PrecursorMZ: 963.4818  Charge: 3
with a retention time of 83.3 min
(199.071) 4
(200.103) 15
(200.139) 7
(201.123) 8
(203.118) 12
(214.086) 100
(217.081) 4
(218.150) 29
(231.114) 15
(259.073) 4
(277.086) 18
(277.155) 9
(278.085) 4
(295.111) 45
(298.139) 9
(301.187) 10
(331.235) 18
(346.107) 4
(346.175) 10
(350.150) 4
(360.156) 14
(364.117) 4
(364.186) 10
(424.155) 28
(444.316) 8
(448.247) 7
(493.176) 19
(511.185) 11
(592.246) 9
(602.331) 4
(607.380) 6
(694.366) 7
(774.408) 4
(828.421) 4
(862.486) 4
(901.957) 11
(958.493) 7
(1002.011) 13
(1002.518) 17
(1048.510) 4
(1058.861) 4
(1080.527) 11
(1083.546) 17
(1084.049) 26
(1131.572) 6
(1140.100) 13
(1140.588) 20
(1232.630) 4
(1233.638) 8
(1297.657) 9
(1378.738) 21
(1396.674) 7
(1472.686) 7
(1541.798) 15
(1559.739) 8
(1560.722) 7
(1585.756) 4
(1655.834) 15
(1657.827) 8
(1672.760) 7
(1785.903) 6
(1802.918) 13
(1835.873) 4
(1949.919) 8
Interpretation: FM(ox)ESVIYSLFNYGSNVREEYLLAK
Match confidence: 99%
Formula: C133H198N30O40S; Calculated monoisotopic mass: 2887.4102 Da; Precursor error: +4.6 ppm; Explained intensity: 62%; Bonds covered: 15 of 23; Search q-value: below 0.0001; Source protein: Ras GTPase-activating-like protein IQGAP1 (DPMN_106592, A0A9D4K591); Species: Dreissena polymorpha; Precursor neutral mass: 2887.424 Da; Stretches of unproven order: F1-M2, G13-E19, A23-K24
Matched peaks: int. ES-H2O (199.071) | y2-H2O (200.139) | y2-NH3 (201.123) | int. ES (217.081) | y2 (218.150) | b2-CH4SO (231.114) | int. M(ox)E-H2O (259.073) | int. M(ox)E (277.086) | int. IY (277.155) | b2 (295.111) | y3 (331.235) | int. M(ox)ES-H2O (346.107) | int. IYS-H2O (346.175) | b3-CH4SO (360.156) | int. M(ox)ES (364.117) | int. IYS (364.186) | b3 (424.155) | y4 (444.316) | b4-H2O (493.176) | b4 (511.185) | b5-H2O (592.246) | y5 (607.380) | y14(2+) (828.421) | y15(2+) (901.957) | y16(2+) (958.493) | y17(2+) (1002.011) | y17(2+) M+1 (1002.518) | y18(2+) (1083.546) | y18(2+) M+1 (1084.049) | y19-NH3(2+) (1131.572) | y19(2+) (1140.100) | y22(2+) (1297.657) | y12 (1378.738) | y13 (1541.798) | y14 (1655.834) | y15-NH3 (1785.903) | y15 (1802.918)

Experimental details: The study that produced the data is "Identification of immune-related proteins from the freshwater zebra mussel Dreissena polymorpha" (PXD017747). Species: Dreissena polymorpha. The protease here was trypsin. Acquired on Q Exactive HF.